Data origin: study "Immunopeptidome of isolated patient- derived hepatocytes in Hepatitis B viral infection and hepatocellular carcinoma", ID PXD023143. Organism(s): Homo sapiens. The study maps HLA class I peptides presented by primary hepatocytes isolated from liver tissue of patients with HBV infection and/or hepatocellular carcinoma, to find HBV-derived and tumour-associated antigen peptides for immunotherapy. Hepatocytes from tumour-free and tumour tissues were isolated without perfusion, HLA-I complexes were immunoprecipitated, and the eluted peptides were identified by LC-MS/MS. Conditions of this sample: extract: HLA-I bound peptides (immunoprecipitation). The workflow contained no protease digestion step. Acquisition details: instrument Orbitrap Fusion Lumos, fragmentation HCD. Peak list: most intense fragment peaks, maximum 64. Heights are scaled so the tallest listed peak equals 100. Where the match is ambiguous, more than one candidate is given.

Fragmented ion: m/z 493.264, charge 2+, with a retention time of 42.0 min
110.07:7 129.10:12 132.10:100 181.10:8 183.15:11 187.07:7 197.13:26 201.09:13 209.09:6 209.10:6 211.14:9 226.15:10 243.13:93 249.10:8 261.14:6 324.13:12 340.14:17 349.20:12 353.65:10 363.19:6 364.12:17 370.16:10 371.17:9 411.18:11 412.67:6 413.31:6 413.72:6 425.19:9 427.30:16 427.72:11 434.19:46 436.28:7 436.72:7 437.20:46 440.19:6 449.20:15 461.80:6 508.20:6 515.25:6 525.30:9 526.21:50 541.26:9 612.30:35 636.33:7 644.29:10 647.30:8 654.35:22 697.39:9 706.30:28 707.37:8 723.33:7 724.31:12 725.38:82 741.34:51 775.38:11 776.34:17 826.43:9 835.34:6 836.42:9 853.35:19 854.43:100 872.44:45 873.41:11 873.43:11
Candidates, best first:
#1 LPKGEEAEL: very strong
PTMs: none
Molecular formula: C43H72N10O16
Theoretical neutral mass: 984.5128 Da
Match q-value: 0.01
Organism: Homo sapiens
Measured neutral mass: 984.513 Da
Annotation:
y1	132.10
a2	183.15
GE internal	187.07
EA internal	201.09
b2	211.14
PK internal	226.15
y2-H2O	243.13
y2	261.14
b7 2+	363.19
b8 2+	427.72
y8 2+	436.72
b5	525.30
PKGEE internal	541.26
PKGEEA internal	612.30
b6-H2O	636.33
b6	654.35
a7	697.39
b7-H2O	707.37
b7	725.38
y7	775.38
a8	826.43
b8-H2O	836.42
b8	854.43
y8	872.44